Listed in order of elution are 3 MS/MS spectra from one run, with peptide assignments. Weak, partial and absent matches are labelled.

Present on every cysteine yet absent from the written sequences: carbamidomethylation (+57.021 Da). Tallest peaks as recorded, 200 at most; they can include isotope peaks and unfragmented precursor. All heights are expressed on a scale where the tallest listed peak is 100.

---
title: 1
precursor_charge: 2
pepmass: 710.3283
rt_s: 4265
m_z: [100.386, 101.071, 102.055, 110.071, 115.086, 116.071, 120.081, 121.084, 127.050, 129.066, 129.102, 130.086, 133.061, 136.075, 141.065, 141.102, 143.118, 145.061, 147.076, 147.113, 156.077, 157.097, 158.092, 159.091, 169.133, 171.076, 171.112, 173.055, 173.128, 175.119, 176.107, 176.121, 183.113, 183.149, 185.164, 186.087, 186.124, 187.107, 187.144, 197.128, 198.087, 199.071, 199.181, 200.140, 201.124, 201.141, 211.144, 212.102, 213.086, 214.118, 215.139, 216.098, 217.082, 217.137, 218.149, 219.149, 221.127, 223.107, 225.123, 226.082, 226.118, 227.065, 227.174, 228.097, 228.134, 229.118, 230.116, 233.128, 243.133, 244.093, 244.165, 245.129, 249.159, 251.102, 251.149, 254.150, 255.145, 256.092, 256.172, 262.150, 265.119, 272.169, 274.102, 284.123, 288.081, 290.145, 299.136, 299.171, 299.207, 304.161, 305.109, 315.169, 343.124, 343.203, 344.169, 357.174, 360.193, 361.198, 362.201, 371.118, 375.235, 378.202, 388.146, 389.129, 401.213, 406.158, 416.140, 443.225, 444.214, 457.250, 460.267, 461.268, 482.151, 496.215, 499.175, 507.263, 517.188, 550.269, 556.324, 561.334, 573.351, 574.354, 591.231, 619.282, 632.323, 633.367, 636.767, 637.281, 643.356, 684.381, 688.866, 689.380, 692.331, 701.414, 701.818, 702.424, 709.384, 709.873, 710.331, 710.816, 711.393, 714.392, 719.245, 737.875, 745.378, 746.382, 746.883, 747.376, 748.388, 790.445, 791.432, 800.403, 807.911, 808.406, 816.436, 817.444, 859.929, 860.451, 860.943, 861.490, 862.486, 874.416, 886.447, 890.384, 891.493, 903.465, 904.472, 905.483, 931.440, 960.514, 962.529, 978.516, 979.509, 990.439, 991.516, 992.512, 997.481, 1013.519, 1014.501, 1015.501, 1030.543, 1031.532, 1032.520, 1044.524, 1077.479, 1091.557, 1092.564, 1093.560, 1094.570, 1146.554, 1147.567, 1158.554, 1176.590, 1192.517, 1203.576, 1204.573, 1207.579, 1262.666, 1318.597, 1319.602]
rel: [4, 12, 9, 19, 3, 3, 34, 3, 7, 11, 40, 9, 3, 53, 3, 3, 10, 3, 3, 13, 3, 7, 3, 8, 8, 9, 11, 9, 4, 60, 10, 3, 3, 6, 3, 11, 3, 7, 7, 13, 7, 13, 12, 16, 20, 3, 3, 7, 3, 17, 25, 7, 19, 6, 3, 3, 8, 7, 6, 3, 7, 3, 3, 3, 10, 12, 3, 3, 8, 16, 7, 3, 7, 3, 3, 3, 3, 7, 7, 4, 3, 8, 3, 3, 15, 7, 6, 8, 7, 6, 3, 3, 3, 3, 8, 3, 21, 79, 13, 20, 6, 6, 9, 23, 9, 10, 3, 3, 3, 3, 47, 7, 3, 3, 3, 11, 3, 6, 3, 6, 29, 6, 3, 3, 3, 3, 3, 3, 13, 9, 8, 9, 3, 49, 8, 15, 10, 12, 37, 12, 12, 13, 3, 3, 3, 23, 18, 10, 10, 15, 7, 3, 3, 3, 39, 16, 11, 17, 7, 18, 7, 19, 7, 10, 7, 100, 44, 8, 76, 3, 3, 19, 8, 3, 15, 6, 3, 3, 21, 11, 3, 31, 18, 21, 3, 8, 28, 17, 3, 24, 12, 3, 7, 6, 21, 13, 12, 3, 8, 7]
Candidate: TSATQCSSVPEPR (long shot, 30%)
Marked peaks:
m/z 931.44: y(8)
m/z 175.12: y(1)
m/z 710.33: precursor^2+
m/z 101.07: immonium Q
m/z 171.08: b(2)-18
m/z 684.38: y(6)
m/z 401.21: y(3)
m/z 102.06: immonium E
m/z 272.17: y(2)
m/z 1318.60: y(12)
m/z 701.82: precursor-17^2+
m/z 1319.60: y(12) 13C
m/z 255.15: y(2)-17
m/z 158.09: y(1)-17
m/z 176.12: y(1) 13C

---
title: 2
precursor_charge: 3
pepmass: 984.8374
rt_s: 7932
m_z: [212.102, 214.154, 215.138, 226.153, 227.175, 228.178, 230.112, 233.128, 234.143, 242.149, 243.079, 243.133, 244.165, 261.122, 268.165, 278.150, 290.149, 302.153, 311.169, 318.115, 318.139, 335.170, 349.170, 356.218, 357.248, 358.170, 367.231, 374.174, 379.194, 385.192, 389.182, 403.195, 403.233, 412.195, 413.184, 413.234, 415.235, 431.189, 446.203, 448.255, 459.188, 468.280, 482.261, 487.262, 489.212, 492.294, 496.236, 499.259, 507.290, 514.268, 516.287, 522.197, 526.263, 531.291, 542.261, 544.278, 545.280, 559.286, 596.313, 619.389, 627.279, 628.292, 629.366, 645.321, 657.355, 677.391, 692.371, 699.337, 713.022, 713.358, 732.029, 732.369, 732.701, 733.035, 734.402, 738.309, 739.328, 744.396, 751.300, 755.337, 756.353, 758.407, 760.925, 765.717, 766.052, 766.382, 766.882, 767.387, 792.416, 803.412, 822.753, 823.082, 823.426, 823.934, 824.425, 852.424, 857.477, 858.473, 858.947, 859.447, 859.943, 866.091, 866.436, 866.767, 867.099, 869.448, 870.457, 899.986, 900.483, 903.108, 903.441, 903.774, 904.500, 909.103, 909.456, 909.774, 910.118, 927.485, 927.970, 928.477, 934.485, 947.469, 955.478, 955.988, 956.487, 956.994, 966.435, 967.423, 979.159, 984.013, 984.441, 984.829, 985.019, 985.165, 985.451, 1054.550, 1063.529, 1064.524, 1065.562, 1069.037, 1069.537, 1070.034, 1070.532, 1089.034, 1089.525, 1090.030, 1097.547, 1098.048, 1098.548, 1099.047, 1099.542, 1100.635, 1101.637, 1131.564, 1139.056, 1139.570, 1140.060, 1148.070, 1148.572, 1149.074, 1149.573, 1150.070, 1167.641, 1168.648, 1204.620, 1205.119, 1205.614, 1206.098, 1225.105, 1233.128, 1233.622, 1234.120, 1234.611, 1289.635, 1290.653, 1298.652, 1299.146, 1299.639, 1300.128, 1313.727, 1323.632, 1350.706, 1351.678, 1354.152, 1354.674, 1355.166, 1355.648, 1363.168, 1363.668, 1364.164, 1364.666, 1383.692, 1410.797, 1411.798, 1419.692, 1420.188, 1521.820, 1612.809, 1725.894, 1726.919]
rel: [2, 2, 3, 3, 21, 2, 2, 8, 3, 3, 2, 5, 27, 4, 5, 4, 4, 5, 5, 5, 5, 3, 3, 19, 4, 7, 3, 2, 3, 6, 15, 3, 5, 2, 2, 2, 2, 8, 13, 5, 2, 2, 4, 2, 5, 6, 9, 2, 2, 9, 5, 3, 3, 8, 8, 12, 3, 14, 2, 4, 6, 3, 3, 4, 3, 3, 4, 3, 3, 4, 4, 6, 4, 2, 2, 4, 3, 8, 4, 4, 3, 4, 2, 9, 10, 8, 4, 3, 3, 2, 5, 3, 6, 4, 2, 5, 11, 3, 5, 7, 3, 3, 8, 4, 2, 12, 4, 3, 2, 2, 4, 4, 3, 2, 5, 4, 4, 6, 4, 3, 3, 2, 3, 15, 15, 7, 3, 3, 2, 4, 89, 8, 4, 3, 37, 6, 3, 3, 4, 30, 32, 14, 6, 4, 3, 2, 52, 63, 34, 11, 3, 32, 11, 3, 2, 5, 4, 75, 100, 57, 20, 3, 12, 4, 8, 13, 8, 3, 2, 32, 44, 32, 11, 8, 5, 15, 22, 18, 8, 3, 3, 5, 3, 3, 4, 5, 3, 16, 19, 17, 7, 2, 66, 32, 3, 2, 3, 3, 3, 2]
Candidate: unknown
A peptide near this m/z would explain some peaks: ILEMGITGPEGHALSRPEELEAEAVFR, charge 3, m/z 984.50; its peaks: b(2) 227.18, b(3) 356.22, b(4) 487.26, y(4) 492.29, b(5) 544.28, y(6) 692.37, b(7) 758.41, b(11) 1098.55, y(11) 1289.64

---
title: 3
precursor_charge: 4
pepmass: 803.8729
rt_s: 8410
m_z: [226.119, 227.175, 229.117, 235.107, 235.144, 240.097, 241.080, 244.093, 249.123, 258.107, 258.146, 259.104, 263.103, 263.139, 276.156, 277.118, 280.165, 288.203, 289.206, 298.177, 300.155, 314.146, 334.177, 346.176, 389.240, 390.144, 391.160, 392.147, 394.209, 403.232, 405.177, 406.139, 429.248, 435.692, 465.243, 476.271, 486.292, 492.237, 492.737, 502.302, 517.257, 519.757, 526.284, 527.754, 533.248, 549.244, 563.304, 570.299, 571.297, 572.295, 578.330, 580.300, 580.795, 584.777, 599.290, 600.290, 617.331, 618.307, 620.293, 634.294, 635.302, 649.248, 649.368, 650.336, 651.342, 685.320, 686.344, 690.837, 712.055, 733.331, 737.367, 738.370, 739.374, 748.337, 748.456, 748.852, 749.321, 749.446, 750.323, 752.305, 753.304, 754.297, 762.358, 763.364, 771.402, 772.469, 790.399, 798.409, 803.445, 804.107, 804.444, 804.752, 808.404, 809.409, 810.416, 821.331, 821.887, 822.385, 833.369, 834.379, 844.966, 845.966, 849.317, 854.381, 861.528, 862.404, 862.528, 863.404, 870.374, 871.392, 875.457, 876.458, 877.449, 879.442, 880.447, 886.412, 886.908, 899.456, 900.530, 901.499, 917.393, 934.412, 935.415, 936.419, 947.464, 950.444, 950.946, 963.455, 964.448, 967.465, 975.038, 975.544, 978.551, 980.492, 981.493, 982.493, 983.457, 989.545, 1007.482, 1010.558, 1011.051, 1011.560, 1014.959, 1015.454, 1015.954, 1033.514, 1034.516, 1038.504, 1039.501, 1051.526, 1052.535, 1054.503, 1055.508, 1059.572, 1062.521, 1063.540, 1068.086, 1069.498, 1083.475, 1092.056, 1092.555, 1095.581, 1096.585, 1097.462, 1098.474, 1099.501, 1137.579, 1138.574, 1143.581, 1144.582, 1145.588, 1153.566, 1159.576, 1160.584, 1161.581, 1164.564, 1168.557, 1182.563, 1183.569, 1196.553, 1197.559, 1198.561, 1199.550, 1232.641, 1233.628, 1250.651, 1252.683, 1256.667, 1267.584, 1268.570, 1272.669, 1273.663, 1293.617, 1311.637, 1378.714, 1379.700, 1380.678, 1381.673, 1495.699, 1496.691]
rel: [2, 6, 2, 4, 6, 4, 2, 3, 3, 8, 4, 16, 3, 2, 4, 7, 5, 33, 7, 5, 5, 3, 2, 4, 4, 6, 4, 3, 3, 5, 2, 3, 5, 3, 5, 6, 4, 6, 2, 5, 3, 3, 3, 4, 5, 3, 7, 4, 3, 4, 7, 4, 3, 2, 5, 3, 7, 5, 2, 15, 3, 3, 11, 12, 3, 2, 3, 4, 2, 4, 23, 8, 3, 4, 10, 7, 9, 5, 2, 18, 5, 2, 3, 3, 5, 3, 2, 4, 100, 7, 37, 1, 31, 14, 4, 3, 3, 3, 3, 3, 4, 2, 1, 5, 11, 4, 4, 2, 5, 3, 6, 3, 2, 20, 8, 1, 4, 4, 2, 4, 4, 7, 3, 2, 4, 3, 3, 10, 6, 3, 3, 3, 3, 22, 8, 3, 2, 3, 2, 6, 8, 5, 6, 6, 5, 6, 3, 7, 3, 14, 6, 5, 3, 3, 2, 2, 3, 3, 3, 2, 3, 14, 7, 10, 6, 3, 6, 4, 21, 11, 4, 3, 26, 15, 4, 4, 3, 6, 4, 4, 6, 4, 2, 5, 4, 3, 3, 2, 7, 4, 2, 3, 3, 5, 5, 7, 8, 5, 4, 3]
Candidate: no reliable match

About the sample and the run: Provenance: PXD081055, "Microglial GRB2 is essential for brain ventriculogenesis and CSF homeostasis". Sampled organism(s): Mus musculus. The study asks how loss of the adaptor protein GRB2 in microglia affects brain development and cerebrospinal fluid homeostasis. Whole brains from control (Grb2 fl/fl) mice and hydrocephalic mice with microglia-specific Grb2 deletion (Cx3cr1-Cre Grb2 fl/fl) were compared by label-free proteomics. The digesting enzyme was trypsin. Instrument and fragmentation method: Q Exactive Plus, HCD.